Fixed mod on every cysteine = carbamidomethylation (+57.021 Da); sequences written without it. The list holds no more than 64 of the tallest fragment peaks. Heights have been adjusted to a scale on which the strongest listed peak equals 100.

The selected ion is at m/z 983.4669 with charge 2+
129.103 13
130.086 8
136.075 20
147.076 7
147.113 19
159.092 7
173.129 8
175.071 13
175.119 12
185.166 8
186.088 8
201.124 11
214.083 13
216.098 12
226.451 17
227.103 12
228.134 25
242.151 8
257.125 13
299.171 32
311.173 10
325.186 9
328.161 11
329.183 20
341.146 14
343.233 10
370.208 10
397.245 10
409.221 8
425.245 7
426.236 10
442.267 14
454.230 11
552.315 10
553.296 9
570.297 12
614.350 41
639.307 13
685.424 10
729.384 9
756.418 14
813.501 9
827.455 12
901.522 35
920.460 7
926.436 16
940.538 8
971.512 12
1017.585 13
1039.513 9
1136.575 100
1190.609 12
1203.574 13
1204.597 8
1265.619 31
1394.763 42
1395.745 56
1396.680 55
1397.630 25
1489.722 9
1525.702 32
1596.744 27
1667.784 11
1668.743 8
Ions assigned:
| m/z | ion |
|---|---|
| 159.092 | immonium W |
| 175.119 | y1 |
| 228.134 | b2 |
| 257.125 | internal-NAA |
| 299.171 | b3 |
| 328.161 | internal-NAAA |
| 370.208 | b4 |
| 409.221 | y3 |
| 570.297 | b6 |
| 639.307 | y5 |
| 926.436 | y7 |
| 1039.513 | y8 |
| 1136.575 | y9 |
| 1265.619 | y10 |
| 1396.680 | y11 |
| 1525.702 | y12 |
| 1596.744 | y13 |
| 1667.784 | y14 |
Hits: {"LNAAAEMEPITWTEFSR": "very strong"}
Mods: none
Elemental formula: C87H132N22O28S
Monoisotopic mass: 1964.9302 Da
Backbone bonds with an ion: 12 of 16
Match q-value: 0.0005
Residues the ladder does not order: L1-N2, T11-W12, T13-E14, F15-S16

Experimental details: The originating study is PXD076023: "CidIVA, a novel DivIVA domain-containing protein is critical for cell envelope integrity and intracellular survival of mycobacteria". Experimental condition: organism: Mycobacterium smegmatis; material: cell lysate immunoprecipitate; treatment: anti-FLAG pull-down; time: 12 h growth. Proteins were cut into peptides with trypsin. Note that the data were acquired on orbitrap with HCD fragmentation.